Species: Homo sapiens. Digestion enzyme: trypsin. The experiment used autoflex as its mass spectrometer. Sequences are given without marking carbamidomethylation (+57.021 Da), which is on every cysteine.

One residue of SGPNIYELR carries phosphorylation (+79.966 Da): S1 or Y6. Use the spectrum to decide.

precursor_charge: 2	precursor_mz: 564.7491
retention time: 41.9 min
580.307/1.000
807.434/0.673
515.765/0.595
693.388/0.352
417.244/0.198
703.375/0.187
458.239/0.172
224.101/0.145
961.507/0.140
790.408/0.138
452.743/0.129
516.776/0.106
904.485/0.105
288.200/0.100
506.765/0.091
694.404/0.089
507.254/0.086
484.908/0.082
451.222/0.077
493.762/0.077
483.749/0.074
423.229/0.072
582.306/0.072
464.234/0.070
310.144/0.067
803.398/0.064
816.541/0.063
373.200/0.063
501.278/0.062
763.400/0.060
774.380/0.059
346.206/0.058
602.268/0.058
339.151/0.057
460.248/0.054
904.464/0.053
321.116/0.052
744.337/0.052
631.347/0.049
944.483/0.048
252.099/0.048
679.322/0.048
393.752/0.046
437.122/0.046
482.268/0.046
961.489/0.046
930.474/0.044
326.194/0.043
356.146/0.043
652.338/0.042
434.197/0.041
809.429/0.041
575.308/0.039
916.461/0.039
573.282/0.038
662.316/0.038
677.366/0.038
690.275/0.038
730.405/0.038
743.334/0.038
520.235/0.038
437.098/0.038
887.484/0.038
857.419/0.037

S1 bears the modification, and the peptide is S[+79.9663]GPNIYELR. The fragment evidence, y4+ at 580.307, y5+ at 693.388 and y6+ at 807.434, agrees with S1 but not with Y6.

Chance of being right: 99%
Ions assigned: 580.307 (y4+) | 807.434 (y6+) | 515.765 (parent-H3PO4++) | 693.388 (y5+) | 417.244 (y3+) | 224.101 (b3-H3PO4+) | 961.507 (y8+) | 790.408 (y6-NH3+) | 452.743 (y7++) | 904.485 (y7+) | 288.200 (y2+) | 944.483 (y8-NH3+) | 743.334 (b7-H3PO4+) | 520.235 (internal NIYE)